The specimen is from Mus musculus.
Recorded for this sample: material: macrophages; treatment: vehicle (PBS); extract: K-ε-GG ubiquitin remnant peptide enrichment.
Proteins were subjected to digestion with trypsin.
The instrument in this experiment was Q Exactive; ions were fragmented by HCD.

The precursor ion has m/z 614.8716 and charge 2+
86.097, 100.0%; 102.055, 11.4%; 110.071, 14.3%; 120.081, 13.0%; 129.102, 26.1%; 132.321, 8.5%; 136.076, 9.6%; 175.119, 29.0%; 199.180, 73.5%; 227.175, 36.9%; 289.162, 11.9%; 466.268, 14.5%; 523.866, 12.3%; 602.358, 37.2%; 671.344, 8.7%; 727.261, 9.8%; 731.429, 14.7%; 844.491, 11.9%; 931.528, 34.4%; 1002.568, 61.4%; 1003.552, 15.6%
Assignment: LLASK[GG]SLLNR, probability 99%
PTMs: a diglycine remnant of ubiquitin on K5; Elemental formula: C53H97N17O16; Monoisotopic mass: 1227.7299 Da; Precursor mass error: -1.0 ppm; Explained intensity: 74%; Cleavages seen: 6 of 9; From protein: Translocon-associated protein subunit beta (Ssr2, Q9CPW5); Taxon: Mus musculus; Neutral mass: 1227.729 Da
Peaks accounted for: immonium L/I (86.097); y1 (175.119); a2 (199.180); b2 (227.175); y2 (289.162); y7^2 (466.268); y5 (602.358); y6 (844.491); y7 (931.528); y8 (1002.568)